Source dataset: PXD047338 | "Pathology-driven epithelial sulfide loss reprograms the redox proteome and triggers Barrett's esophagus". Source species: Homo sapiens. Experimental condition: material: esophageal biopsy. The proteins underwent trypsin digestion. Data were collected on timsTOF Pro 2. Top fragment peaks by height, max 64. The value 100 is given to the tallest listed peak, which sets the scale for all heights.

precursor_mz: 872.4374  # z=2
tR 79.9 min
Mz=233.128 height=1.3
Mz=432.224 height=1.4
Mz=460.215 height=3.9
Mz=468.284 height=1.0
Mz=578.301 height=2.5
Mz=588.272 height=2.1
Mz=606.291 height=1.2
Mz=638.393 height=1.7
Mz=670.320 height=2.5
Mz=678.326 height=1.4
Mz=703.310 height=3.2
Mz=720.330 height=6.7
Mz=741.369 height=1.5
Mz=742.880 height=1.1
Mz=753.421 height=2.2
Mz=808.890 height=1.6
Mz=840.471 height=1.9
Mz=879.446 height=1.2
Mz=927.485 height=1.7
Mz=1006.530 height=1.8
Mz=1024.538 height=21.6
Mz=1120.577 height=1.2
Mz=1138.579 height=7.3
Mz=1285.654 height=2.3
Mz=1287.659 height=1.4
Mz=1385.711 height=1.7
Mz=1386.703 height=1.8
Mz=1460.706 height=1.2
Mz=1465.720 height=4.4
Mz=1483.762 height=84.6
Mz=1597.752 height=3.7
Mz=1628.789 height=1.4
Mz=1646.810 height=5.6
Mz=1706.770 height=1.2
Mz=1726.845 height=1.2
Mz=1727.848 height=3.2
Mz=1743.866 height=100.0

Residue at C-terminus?
K = lysine.

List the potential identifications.
PYPTFNPSSDVAALHK, 0.99

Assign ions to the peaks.
* 468.28 = y4+
* 638.39 = y6+
* 753.42 = y7+
* 840.47 = y8+
* 927.49 = y9+
* 1024.54 = y10+
* 1138.58 = y11+
* 1285.65 = y12+
* 1386.70 = y13+
* 1483.76 = y14+
* 1646.81 = y15+
* 606.29 = b5+
* 720.33 = b6+
* 1460.71 = b14+
* 1597.75 = b15+
* 1006.53 = y10-H2O+
* 1120.58 = y11-H2O+
* 1465.72 = y14-H2O+
* 1628.79 = y15-H2O+
* 588.27 = b5-H2O+
* 703.31 = b6-NH3+
* 233.13 = a2+
* 1743.87 = p+
* 460.22 = int(PTFN)

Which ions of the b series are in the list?
b5, b6, b14 and b15.